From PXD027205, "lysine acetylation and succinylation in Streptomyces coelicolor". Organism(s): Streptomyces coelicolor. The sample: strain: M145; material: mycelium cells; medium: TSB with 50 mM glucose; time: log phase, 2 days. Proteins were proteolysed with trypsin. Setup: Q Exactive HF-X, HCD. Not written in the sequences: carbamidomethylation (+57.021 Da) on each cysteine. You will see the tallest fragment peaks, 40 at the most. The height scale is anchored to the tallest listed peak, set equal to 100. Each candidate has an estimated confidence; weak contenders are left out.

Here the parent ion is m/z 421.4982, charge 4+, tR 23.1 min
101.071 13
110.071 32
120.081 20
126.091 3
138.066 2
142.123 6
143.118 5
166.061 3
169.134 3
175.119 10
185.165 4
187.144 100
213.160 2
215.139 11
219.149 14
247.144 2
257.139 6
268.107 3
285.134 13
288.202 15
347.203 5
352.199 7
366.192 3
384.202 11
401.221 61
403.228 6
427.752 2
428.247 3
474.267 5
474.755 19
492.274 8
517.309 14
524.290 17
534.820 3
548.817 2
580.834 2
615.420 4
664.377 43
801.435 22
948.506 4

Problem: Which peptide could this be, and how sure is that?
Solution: TLHPK(ac)VHAGILADLR 0.99

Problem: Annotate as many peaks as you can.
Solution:
imm H 110.071
imm K(ac)-NH3 126.091
imm K(ac) 143.118
y1+ 175.119
a2+ 187.144
b2+ 215.139
y2+ 288.202
b3+ 352.199
y3+ 403.228
b7++ 428.247
y4+ 474.267
b9++ 492.274
b10++ 548.817

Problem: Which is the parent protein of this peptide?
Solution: Bifunctional purine biosynthesis protein PurH (purH, Q9KY50), residues 75 to 89.

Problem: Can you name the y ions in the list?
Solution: y1, y2, y3 and y4.

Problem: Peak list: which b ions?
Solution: b2, b3, b7, b9 and b10.

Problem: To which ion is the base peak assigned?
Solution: m/z 187.144 corresponds to a2+, i.e. the first 2 residues (TL), charge 1+, minus CO.